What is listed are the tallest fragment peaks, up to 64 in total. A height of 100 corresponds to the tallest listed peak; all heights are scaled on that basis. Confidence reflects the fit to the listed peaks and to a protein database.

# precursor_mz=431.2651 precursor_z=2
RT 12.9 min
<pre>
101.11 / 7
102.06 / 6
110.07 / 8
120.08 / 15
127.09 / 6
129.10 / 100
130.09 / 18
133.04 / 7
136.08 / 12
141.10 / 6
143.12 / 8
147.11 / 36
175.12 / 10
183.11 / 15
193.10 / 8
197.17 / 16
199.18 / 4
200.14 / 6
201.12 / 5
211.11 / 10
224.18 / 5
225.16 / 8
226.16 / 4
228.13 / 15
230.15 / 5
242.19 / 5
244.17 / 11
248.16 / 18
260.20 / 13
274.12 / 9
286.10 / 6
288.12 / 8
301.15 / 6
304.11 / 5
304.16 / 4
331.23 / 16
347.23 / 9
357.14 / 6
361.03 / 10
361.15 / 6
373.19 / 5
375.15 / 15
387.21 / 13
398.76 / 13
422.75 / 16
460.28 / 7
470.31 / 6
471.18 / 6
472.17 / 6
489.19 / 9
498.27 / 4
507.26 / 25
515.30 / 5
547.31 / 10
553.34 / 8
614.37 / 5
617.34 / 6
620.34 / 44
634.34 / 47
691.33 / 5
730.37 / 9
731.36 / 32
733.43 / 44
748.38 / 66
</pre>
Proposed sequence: KILC[Carbamidomethyl]SIK, very high, 98%
Modified residues: carbamidomethylation on C4
Chemical formula: C38H72N10O10S
Precursor mass error: +0.3 ppm
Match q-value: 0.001
Neutral mass: 860.516 Da
Stretches of unproven order: none
Fragment ions:
101.11	a1
129.10	y1-H2O
130.09	y1-NH3
133.04	immonium C(cam)
147.11	y1
224.18	b2-H2O
225.16	b2-NH3
242.19	b2
260.20	y2
347.23	y3
361.15	int. LC[Carbamidomethyl]S
387.21	int. ILC[Carbamidomethyl]
422.75	p-NH3++
498.27	b4-NH3
507.26	y4
515.30	b4
620.34	y5
733.43	y6

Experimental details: Experimental condition: organism: Phyllorhiza punctata; material: mantle; setting: aquarium-maintained adults. Enzyme: trypsin. Instrument: Q Exactive HF.